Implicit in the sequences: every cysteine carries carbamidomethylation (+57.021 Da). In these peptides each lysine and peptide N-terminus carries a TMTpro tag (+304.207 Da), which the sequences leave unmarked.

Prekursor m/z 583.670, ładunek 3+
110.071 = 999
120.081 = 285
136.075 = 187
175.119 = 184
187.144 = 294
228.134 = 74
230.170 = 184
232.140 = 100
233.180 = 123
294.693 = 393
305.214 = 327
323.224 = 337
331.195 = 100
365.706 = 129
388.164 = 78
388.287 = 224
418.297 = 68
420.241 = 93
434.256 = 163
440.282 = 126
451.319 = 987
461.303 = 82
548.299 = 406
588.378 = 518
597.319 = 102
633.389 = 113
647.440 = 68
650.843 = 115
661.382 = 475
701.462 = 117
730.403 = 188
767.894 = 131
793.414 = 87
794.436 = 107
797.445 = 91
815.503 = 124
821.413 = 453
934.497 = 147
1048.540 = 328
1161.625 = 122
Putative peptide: ENLCLNLHK
Confidence: high
Share of listed intensity explained: 64% | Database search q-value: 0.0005 | Precursor neutral mass: 1747.988 Da
Fragment assignments:
immonium H	110.071
internal NL	228.134
y2++	294.693
intact tag	305.214
internal NLC	388.164
b1	434.256
y1	451.319
b2	548.299
y2	588.378
a3	633.389
b3	661.382
y3	701.462
a4	793.414
y4	815.503
b4	821.413
b5	934.497
b6	1048.540
b7	1161.625

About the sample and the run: Sample source (organism): Homo sapiens. Protease: trypsin. These are HCD spectra acquired on Orbitrap Exploris 480.